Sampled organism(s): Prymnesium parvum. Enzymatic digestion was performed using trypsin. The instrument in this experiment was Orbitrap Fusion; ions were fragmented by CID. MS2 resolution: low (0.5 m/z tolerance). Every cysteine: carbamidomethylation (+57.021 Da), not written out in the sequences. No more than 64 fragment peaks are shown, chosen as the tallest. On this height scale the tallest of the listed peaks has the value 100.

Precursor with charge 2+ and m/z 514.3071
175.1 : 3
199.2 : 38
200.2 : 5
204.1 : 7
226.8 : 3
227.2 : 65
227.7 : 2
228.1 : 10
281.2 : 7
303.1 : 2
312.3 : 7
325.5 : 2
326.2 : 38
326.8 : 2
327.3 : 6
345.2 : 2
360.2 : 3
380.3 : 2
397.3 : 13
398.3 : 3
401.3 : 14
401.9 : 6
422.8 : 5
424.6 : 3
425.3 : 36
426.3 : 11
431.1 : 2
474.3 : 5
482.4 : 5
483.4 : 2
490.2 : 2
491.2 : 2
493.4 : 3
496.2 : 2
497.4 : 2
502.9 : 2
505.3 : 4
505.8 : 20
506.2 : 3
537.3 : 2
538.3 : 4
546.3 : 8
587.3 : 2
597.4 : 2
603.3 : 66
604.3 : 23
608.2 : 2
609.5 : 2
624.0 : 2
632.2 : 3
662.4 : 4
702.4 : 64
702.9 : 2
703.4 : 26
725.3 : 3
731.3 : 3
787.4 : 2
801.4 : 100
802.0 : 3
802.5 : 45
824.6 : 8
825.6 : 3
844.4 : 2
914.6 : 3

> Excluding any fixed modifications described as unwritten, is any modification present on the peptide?
No, there is none to report.

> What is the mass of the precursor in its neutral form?
It comes to 1026.600 Da, via (m/z − 1.00728) × 2.

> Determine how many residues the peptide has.
Residues: 11.

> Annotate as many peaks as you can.
204.1 y2 +GK
360.2 y4 +GV
546.3 y6 +DA
603.3 y7 +G
702.4 y8 +V
801.4 y9 +V
401.3 y9²⁺
914.6 y10 +L
227.2 b2 +LL
326.2 b3 +V
425.3 b4 +V
482.4 b5 +G
597.4 b6 +D
725.3 b8 +AG
824.6 b9 +V
199.2 a2
397.3 a4
426.3 b4 iso1
483.4 b5 iso1
604.3 y7 iso1
825.6 b9 iso1

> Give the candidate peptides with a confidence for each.
LLVVGDAGVGK [99%]